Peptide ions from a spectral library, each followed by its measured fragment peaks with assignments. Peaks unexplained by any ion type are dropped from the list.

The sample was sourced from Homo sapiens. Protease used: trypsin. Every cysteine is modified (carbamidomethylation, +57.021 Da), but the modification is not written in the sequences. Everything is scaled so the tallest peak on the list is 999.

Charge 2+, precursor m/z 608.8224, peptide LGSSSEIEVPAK
258.146 396 b3
268.167 283 internal VPA
315.201 999 y3
326.173 385 internal EVP
432.208 501 b5
543.313 590 y5
561.254 355 b6
656.396 980 y6
785.445 625 y7
884.421 748 b9-H2O
902.439 659 b9
1028.530 420 y10-H2O
1046.533 921 y10
1103.564 450 y11
P(correct): 0.99

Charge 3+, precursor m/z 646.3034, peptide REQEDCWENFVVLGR
232.140 133 y2
414.211 123 b3
444.292 999 y4
543.352 448 y5
560.310 173 y9++
640.621 191 p-NH3+++
658.275 223 b5
688.759 133 b10-H2O++
690.431 253 y6
697.763 140 b10++
787.445 201 y7-NH3
804.470 154 y7
818.316 284 b6
916.478 217 y8-NH3
1004.382 114 b7
1133.445 187 b8
P(correct): 0.99

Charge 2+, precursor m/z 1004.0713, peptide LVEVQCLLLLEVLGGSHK
342.201 554 b3
357.177 176 internal EVQ
371.200 133 y3
485.245 999 y5
569.326 430 b5
598.330 645 y6
697.398 730 y7
729.356 356 b6
826.446 734 y8
842.443 462 b7
897.997 190 y16++
939.526 758 y9
955.542 188 b8
995.050 203 p-H2O++
1052.606 986 y10
1068.611 256 b9
1165.694 446 y11
1181.714 161 b10
1278.782 300 y12
1438.819 771 y13
P(correct): 0.99